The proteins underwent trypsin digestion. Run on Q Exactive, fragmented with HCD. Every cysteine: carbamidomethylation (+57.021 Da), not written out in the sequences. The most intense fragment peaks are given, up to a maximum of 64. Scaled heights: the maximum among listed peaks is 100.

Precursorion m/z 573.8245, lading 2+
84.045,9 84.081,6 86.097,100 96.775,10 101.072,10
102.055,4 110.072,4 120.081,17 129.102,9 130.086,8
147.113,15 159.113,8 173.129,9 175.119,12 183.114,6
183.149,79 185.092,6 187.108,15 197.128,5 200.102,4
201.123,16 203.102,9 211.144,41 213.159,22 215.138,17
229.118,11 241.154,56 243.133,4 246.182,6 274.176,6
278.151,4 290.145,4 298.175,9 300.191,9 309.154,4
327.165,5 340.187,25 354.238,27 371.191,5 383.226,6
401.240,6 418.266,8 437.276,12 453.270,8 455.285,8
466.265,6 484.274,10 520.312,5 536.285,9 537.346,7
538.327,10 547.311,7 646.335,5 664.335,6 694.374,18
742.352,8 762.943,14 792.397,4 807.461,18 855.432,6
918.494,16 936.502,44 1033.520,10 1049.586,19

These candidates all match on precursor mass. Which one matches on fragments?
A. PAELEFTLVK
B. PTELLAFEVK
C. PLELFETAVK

C
Matched ions (b and y): 3 for A, 3 for B and 11 for C.

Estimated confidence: almost certain, 99%
Assigned peaks:
m/z 147.113: y1+ +K
m/z 246.182: y2+ +V
m/z 418.266: y4+ +TA
m/z 547.311: y5+ +E
m/z 694.374: y6+ +F
m/z 807.461: y7+ +L
m/z 936.502: y8+ +E
m/z 1049.586: y9+ +L
m/z 211.144: b2+ +PL
m/z 340.187: b3+ +E
m/z 453.270: b4+ +L
m/z 129.102: y1-H2O+
m/z 130.086: y1-NH3+
m/z 300.191: y3-NH3+
m/z 401.240: y4-NH3+
m/z 918.494: y8-H2O+
m/z 183.149: a2+
m/z 215.138: int(LE-CO)
m/z 243.133: int(LE)
m/z 84.045: immonium E-H2O
m/z 84.081: immonium K-NH3
m/z 86.097: immonium L/I
m/z 102.055: immonium E
m/z 120.081: immonium F